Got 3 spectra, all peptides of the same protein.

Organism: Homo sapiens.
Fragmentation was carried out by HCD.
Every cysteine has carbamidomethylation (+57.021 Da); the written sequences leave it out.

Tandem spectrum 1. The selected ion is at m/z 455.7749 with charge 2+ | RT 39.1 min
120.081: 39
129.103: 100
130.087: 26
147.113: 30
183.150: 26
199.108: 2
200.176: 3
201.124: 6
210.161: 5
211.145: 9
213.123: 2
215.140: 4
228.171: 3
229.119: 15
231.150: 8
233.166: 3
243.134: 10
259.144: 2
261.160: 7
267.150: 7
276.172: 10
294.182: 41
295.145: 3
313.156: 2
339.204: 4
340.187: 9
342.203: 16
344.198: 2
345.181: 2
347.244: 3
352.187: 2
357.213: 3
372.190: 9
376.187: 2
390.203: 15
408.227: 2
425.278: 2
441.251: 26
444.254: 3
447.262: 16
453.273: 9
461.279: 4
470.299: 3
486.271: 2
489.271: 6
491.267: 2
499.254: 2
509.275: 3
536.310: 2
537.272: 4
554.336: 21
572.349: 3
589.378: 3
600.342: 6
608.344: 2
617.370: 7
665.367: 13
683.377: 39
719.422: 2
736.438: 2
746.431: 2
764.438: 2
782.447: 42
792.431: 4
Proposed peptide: KVELFFK (prob. 99%)
Ion assignments: 147.113 y1; 294.182 y2; 441.251 y3; 554.336 y4; 683.377 y5; 782.447 y6; 228.171 b2; 357.213 b3; 470.299 b4; 617.370 b5; 764.438 b6; 129.103 y1-H2O; 130.087 y1-NH3; 276.172 y2-H2O; 665.367 y5-H2O; 210.161 b2-H2O; 211.145 b2-NH3; 339.204 b3-H2O; 340.187 b3-NH3; 453.273 b4-NH3; 600.342 b5-NH3; 746.431 b6-H2O; 200.176 a2; 736.438 a6; 447.262 precursor-NH3 2+; 201.124 VE-CO internal; 215.140 EL-CO internal; 229.119 VE internal; 233.166 LF-CO internal; 243.134 EL internal; 261.160 LF internal; 267.150 FF-CO internal; 295.145 FF internal; 342.203 VEL internal; 372.190 ELF-H2O internal; 390.203 ELF internal; 408.227 LFF internal; 489.271 VELF internal; 537.272 ELFF internal; 120.081 F immonium

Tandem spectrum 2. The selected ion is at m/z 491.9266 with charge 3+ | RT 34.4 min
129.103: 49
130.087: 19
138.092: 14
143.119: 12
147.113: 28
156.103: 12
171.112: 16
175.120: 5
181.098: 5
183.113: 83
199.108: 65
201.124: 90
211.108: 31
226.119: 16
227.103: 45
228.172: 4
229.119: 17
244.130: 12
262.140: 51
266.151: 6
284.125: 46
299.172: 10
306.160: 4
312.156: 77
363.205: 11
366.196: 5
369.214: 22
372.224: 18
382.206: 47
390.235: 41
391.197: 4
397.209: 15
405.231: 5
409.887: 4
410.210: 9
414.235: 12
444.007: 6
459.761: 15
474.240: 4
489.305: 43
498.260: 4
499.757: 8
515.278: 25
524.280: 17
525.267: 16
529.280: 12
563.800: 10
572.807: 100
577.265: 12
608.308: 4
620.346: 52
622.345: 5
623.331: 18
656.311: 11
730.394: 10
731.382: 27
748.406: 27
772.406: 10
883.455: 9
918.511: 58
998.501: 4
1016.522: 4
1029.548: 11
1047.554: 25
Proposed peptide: EVTPEGLQMVKKN[Deamidated] (prob. 99%)
Ion assignments: 262.140 y2; 390.235 y3; 489.305 y4; 620.346 y5; 748.406 y6; 918.511 y8; 459.761 y8 2+; 1047.554 y9; 524.280 y9 2+; 572.807 y10 2+; 382.206 y10 3+; 623.331 y11 2+; 229.119 b2; 244.130 y2-H2O; 372.224 y3-H2O; 731.382 y6-NH3; 366.196 y6-NH3 2+; 1029.548 y9-H2O; 515.278 y9-H2O 2+; 563.800 y10-H2O 2+; 211.108 b2-H2O; 312.156 b3-H2O; 201.124 a2; 143.119 GL-CO internal; 171.112 GL internal; 181.098 TP-H2O internal; 199.108 TP internal; 227.103 PE internal; 228.172 VK internal; 284.125 PEG internal; 299.172 GLQ internal; 397.209 PEGL internal; 525.267 PEGLQ internal; 656.311 PEGLQM internal

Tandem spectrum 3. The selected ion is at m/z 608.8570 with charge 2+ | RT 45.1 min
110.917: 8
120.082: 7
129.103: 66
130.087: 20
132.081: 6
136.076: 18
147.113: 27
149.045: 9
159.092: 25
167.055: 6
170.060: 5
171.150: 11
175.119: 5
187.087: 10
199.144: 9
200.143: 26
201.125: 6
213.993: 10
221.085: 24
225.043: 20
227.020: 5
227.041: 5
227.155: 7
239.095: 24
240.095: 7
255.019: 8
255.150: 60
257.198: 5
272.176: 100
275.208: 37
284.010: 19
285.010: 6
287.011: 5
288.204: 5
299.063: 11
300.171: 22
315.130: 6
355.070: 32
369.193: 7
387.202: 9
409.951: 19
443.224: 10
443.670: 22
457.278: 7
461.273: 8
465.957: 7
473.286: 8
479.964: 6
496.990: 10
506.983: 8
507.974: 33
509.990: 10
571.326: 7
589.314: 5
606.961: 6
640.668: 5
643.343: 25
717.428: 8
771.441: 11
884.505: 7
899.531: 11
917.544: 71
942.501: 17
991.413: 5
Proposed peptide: WISLKQADKK (prob. 99%)
Ion assignments: 147.113 y1; 275.208 y2; 461.273 y4; 717.428 y6; 917.544 y8; 300.171 b2; 387.202 b3; 942.501 b8; 129.103 y1-H2O; 130.087 y1-NH3; 257.198 y2-H2O; 571.326 y5-H2O; 899.531 y8-H2O; 369.193 b3-H2O; 272.176 a2; 315.130 QAD internal; 443.224 KQAD internal; 457.278 SLKQ internal; 159.092 W immonium

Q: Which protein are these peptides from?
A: Bifunctional phosphoribosylaminoimidazole carboxylase/phosphoribosylaminoimidazole succinocarboxamide synthetase (PAICS, P22234).

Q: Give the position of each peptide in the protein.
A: KVELFFK (125-131), EVTPEGLQMVKKN (236-248), WISLKQADKK (410-419).

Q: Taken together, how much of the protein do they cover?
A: Coverage 7% (30/425 residues).